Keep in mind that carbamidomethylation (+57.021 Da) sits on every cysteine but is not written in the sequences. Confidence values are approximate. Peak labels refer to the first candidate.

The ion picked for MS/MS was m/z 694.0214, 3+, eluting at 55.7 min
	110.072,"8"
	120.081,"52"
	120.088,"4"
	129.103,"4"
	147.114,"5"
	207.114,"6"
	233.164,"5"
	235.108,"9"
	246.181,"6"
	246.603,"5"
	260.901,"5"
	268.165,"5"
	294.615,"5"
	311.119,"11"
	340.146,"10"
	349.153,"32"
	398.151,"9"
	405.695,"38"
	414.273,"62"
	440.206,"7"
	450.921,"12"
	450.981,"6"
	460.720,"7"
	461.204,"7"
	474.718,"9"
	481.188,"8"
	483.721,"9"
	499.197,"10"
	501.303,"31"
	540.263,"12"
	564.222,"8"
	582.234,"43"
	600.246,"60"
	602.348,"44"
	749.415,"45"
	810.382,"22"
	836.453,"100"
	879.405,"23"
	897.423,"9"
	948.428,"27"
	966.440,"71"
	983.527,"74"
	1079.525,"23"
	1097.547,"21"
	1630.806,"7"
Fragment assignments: 147.114 (y1 +K), 246.181 (y2 +V), 414.273 (y4 +PA), 501.303 (y5 +S), 602.348 (y6 +T), 749.415 (y7 +F), 836.453 (y8 +S), 983.527 (y9 +F), 311.119 (b2 +[Acetyl]-MH), 398.151 (b3 +S), 499.197 (b4 +T), 600.246 (b5 +T), 349.153 (b6^2+ +P), 810.382 (b7 +I), 405.695 (b7^2+), 897.423 (b8 +S), 1097.547 (b10 +SL), 129.103 (y1-H2O), 481.188 (b4-H2O), 582.234 (b5-H2O), 340.146 (b6-H2O^2+), 879.405 (b8-H2O), 440.206 (b8-H2O^2+), 966.440 (b9-H2O), 483.721 (b9-H2O^2+), 1079.525 (b10-H2O), 540.263 (b10-H2O^2+), 207.114 (internal-FS-CO), 235.108 (internal-FS), 268.165 (internal-PAV), 110.072 (imm H), 120.081 (imm F)
Hits: {"[Acetyl]-MHSTTPISSLFSFTSPAVK": 0.99}
Molecular formula: C94H146N22O29S
Calculated mass: 2079.0347 Da
Mass error: +3.7 ppm
Cleavages seen: 15 of 18
Source protein: Mothers against decapentaplegic homolog 9 (SMAD9, O15198)
Species: Homo sapiens
Measured neutral mass: 2079.042 Da
Residues whose order the peaks leave open: M1-H2, S9-L10, P16-A17

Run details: Sample source (organism): Homo sapiens. Enzyme: trypsin. Tandem mass spectra were obtained by HCD.